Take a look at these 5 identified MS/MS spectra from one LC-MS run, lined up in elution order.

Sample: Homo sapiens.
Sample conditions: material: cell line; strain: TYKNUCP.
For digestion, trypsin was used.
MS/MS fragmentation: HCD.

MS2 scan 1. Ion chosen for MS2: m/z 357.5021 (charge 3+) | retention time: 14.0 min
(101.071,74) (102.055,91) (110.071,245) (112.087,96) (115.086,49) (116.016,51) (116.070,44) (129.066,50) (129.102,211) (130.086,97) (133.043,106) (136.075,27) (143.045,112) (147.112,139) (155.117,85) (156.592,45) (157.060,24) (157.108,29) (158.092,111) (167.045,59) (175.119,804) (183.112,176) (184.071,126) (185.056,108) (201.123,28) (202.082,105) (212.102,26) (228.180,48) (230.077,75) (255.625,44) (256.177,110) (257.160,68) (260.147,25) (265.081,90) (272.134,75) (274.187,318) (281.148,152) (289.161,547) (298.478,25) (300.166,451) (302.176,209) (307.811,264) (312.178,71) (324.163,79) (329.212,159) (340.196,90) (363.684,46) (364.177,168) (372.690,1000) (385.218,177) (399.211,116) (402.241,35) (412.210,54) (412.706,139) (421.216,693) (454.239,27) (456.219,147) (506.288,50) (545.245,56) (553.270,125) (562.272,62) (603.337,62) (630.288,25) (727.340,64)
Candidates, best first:
  NDPPSRDNR	0.99
Calculated mass: 1069.4901 Da
Intensity explained: 50%
From protein: Kinesin-like protein KIF2A (KIF2A, O00139)
Protein's organism: Homo sapiens
Fragment matches: 372.69 y6++, 175.12 y1+, 421.22 y7++, 289.16 y2+, 364.18 y6-NH3++, 281.15 y7+++, 456.22 PSRD internal, 412.71 y7-NH3++, 553.27 PPSRD internal, 158.09 y1-NH3+, 202.08 a2+, 112.09 imm R-NH3, 324.16 y5++, 230.08 b2+, 272.13 y2-NH3+, 727.34 y6-NH3+, 412.21 y7-H2O++, 363.68 y6-H2O++, 157.11 y1-H2O+, 630.29 y5-NH3+

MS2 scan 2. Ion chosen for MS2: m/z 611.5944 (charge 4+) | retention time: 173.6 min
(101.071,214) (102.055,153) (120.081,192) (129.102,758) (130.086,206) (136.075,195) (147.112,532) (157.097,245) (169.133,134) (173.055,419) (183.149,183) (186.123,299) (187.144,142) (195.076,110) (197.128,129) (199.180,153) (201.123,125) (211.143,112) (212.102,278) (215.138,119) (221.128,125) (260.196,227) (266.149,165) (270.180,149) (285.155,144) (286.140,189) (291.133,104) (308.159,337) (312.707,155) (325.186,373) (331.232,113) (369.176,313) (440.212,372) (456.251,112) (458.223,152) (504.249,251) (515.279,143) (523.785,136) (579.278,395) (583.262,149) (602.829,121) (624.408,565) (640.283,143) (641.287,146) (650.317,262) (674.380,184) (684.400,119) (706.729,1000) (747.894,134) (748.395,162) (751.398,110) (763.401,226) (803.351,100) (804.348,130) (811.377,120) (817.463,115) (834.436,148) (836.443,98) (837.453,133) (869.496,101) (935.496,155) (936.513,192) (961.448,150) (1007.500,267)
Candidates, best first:
  NPLPPSVGVVDKKEETQPPVALK isolated at M+1	0.90
Calculated mass: 2441.3530 Da
Intensity explained: 41%
From protein: SERPINE1 mRNA-binding protein 1 (SERBP1, Q8NC51)
Protein's organism: Homo sapiens
Fragment matches: 706.73 y20+++, 129.10 y1-H2O+, 624.41 y6+, 147.11 y1+, 325.19 b3+, 308.16 b3-NH3+, 212.10 b2+, 260.20 y2+, 101.07 imm Q, 130.09 y1-NH3+, 674.38 y19+++, 312.71 y6++, 102.06 imm E, 515.28 KKEE internal, 684.40 y12++, 331.23 y3+, 195.08 b2-NH3+, 869.50 y16++

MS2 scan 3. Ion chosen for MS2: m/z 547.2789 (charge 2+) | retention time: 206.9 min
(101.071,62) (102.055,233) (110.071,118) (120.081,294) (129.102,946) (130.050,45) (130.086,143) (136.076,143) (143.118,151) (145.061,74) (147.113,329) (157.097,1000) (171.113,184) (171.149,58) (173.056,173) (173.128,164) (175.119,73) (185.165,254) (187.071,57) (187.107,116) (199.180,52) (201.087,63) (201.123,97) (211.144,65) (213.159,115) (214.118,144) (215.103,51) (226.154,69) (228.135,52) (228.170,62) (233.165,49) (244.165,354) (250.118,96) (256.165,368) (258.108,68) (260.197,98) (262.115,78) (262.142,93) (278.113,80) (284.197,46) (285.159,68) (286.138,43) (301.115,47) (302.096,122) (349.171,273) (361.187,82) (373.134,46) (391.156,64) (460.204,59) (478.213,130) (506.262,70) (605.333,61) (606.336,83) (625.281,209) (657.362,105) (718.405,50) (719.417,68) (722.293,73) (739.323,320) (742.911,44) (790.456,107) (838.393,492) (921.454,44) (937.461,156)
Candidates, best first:
  (carb)-LVVNFESDK	0.99
Calculated mass: 1092.5451 Da
Intensity explained: 57%
From protein: Protein-glutamine gamma-glutamyltransferase 2 (TGM2, P21980)
Protein's organism: Homo sapiens
Fragment matches: 157.10 b1+, 129.10 a1+, 838.39 y7+, 256.17 b2+, 147.11 y1+, 739.32 y6+, 120.08 imm F, 349.17 y3+, 102.06 imm E, 625.28 y5+, 937.46 y8+, 214.12 VN internal, 130.09 y1-NH3+, 478.21 y4+, 262.14 y2+, 361.19 VNF internal, 722.29 y6-NH3+, 228.17 a2+, 460.20 y4-H2O+

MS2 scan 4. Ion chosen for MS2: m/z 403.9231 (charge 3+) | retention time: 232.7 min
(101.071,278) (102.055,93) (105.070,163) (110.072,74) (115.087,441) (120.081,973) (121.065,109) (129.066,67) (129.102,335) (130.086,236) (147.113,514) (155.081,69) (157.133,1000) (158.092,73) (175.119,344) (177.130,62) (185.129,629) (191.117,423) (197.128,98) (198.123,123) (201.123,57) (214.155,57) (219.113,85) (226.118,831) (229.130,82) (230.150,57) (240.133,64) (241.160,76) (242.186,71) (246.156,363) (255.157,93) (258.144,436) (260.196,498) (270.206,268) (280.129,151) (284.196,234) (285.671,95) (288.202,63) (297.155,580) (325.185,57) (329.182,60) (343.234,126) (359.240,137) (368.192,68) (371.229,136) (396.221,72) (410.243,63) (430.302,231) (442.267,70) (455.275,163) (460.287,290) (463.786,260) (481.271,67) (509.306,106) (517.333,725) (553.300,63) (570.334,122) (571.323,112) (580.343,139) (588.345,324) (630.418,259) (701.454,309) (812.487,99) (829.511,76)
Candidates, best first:
  AIVPQALSGIIK	0.99
Calculated mass: 1208.7493 Da
Intensity explained: 53%
From protein: Lysine-specific demethylase 2A (KDM2A, Q9Y2K7)
Protein's organism: Homo sapiens
Fragment matches: 157.13 a2+, 517.33 y5+, 185.13 b2+, 297.16 PQA internal, 147.11 y1+, 260.20 y2+, 258.14 LSG internal, 129.10 y1-H2O+, 701.45 y7+, 101.07 imm Q, 463.79 y9++, 630.42 y6+, 130.09 y1-NH3+, 284.20 b3+, 430.30 y4+, 455.28 y9-NH3++, 580.34 b6+, 371.23 LSGI internal, 509.31 b5+, 812.49 y8-NH3+, 829.51 y8+, 396.22 VPQA internal, 242.19 y2-H2O+, 240.13 LSG-H2O internal, 329.18 ALSG internal, 325.19 VPQ internal

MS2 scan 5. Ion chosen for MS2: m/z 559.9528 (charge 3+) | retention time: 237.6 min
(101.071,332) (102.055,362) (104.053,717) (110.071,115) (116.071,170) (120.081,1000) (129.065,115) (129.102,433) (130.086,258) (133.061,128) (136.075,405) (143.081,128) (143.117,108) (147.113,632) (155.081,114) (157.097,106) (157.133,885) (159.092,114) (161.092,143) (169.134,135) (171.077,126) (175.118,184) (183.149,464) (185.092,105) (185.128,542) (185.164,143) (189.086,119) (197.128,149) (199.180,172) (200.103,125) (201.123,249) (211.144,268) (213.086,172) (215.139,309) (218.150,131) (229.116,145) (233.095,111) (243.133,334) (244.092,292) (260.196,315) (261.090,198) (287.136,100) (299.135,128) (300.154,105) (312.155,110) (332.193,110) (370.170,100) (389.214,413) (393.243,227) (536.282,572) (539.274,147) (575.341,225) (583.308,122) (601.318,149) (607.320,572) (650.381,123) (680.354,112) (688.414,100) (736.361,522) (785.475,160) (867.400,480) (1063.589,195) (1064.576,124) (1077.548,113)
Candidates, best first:
  AILESSPIMEAFGNAK	0.99
Calculated mass: 1676.8444 Da
Intensity explained: 65%
From protein: Unconventional myosin-X (MYO10, Q9HD67)
Protein's organism: Homo sapiens
Fragment matches: 120.08 imm F, 157.13 a2+, 104.05 imm M, 147.11 y1+, 607.32 y6+, 536.28 y5+, 185.13 b2+, 736.36 y7+, 867.40 y8+, 183.15 PI-CO internal, 129.10 y1-H2O+, 389.21 y4+, 102.06 imm E, 243.13 LE internal, 215.14 LE-CO internal, 211.14 PI internal, 130.09 y1-NH3+, 201.12 y2-NH3+, 261.09 ME internal, 601.32 b6+, 539.27 y10++, 218.15 y2+, 583.31 b6-H2O+, 1077.55 y10+, 680.35 b7-H2O+, 233.10 ME-CO internal, 332.19 y3+, 157.10 SP-CO internal, 185.09 SP internal